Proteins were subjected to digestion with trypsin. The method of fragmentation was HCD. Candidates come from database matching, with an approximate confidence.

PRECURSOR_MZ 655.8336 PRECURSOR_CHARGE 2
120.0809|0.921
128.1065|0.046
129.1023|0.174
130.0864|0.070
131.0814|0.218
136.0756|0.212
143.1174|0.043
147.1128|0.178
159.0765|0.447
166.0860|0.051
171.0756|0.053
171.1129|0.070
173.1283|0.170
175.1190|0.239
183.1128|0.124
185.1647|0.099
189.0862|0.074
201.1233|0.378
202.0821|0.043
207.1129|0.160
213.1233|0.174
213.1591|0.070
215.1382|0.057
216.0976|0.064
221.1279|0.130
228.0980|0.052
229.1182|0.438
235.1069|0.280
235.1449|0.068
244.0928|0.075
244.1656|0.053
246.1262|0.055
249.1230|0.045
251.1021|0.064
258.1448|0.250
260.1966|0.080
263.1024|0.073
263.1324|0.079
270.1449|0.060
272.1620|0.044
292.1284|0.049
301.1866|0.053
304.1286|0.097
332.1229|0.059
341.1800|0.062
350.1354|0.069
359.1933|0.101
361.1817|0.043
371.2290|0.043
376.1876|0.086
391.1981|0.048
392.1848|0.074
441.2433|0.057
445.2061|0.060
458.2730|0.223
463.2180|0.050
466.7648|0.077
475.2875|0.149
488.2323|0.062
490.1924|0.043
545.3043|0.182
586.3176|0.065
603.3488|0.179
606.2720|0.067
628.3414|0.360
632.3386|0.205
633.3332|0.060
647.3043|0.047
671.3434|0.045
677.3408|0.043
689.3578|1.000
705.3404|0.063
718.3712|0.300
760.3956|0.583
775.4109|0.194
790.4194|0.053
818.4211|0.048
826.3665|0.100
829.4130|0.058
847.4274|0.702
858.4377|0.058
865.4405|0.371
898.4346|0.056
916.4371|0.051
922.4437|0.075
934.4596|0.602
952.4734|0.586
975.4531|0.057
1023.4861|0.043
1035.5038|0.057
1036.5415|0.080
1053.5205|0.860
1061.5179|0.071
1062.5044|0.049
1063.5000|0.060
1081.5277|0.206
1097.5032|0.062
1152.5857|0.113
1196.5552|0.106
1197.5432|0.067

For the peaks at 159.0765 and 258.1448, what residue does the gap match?
The residue mass of valine (V) is 99.0684, which matches the gap of 99.0683.

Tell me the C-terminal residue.
Lysine, K.

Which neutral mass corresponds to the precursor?
1309.653 Da, from (m/z − 1.00728) × 2.

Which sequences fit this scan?
SAVTSFDQSQLK
Estimated confidence: 99%

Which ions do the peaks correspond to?
* 120.0809 = imm. F
* 129.1023 = y1-H2O
* 130.0864 = y1-NH3
* 131.0814 = a2
* 143.1174 = int. AV-CO
* 147.1128 = y1
* 159.0765 = b2
* 171.0756 = int. TS-H2O
* 171.1129 = int. AV
* 173.1283 = int. VT-CO
* 183.1128 = int. VT-H2O
* 189.0862 = int. TS
* 201.1233 = int. VT
* 207.1129 = int. SF-CO
* 216.0976 = int. QS
* 235.1069 = int. SF
* 244.0928 = int. DQ
* 258.1448 = b3
* 260.1966 = y2
* 263.1024 = int. FD
* 272.1620 = int. AVT
* 332.1229 = int. SFD-H2O
* 341.1800 = b4-H2O
* 350.1354 = int. SFD
* 359.1933 = b4
* 371.2290 = y3-NH3
* 475.2875 = y4
* 586.3176 = y5-NH3
* 603.3488 = y5
* 718.3712 = y6
* 847.4274 = y7-H2O
* 865.4405 = y7
* 934.4596 = y8-H2O
* 952.4734 = y8
* 1035.5038 = y9-H2O
* 1053.5205 = y9
* 1152.5857 = y10

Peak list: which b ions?
b2, b3 and b4.